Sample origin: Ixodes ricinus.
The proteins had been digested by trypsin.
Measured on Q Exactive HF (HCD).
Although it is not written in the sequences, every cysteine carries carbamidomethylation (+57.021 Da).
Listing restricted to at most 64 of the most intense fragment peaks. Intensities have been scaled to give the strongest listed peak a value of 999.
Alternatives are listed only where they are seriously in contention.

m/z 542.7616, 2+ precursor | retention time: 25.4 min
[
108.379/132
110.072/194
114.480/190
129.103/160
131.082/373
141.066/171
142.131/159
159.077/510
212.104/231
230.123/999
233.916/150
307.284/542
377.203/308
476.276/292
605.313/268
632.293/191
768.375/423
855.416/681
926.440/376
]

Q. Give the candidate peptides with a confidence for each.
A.
1. ASASYEVTEK, 99%

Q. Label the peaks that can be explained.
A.
- 129.103: y1-18
- 131.082: a2
- 141.066: b2-18
- 159.077: b2
- 212.104: b3-18
- 377.203: y3
- 476.276: y4
- 605.313: y5
- 768.375: y6
- 855.416: y7
- 926.440: y8